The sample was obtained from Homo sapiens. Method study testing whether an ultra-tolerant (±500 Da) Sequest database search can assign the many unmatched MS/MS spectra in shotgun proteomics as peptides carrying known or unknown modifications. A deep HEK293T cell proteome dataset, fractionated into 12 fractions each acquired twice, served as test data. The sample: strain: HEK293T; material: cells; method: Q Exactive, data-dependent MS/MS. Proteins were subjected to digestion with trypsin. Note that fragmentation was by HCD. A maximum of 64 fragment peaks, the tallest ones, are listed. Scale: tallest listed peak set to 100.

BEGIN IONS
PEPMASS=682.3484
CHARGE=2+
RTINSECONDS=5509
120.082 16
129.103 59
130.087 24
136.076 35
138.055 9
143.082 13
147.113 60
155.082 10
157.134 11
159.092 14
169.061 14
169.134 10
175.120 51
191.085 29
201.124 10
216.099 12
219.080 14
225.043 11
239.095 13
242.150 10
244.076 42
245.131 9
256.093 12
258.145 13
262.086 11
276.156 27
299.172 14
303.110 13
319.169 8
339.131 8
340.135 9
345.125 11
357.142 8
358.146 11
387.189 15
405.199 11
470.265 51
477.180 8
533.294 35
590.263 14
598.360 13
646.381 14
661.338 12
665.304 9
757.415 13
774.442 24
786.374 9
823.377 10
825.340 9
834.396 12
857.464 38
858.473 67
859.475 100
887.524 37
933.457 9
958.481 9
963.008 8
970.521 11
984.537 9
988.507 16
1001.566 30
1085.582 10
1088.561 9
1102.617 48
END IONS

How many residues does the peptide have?
It has 11 residues.

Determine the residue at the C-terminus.
K (lysine).

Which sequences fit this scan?
(carb)-SMTNLQIKEEK (high, 99%)

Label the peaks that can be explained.
147.113 -> y1, 129.103 -> y1-H2O, 1102.617 -> y9, 244.076 -> b2-H2O, 887.524 -> y7, 533.294 -> y4, 1001.566 -> y8, 276.156 -> y2, 130.087 -> y1-NH3, 774.442 -> y6, 387.189 -> y3-H2O, 590.263 -> b5, 646.381 -> y5, 258.145 -> y2-H2O, 757.415 -> y6-NH3, 262.086 -> b2, 345.125 -> b3-H2O, 405.199 -> y3, 1085.582 -> y9-NH3, 984.537 -> y8-NH3, 477.180 -> b4

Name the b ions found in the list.
b2, b4 and b5.

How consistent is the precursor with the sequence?
The calculated m/z is 682.3479, so the error is +0.7 ppm.

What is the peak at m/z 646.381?
The signal at m/z 646.381 corresponds to y5, namely the last 5 residues (IKEEK), charge 1+.

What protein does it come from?
ATP-dependent RNA helicase DDX19A (DDX19A, Q9NUU7), residues 19 to 29.